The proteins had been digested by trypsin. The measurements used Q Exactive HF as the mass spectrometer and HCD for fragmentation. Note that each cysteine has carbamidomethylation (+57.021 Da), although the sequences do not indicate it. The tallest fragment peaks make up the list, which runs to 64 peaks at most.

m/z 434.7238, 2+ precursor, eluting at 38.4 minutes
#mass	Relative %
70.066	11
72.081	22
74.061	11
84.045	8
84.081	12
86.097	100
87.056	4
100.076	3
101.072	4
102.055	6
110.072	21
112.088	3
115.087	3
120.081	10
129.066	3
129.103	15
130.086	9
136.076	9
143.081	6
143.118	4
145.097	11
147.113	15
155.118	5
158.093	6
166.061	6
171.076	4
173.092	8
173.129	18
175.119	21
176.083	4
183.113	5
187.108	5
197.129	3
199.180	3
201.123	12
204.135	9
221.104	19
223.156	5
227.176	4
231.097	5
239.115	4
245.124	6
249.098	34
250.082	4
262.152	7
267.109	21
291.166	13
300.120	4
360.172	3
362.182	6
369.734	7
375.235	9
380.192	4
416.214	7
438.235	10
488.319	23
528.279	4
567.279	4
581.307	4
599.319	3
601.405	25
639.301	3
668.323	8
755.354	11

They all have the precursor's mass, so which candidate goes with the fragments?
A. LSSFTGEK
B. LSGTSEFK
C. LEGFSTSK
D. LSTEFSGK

Candidate D: LSTEFSGK.

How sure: 99%
Fragment assignments:
74.061	imm. T
84.045	imm. E-H2O
84.081	imm. K-NH3
86.097	imm. L/I
102.055	imm. E
120.081	imm. F
129.103	y1-H2O
130.086	y1-NH3
147.113	y1
173.129	a2
183.113	b2-H2O
187.108	y2-NH3
201.123	b2
204.135	y2
291.166	y3
438.235	y4
567.279	y5
668.323	y6
755.354	y7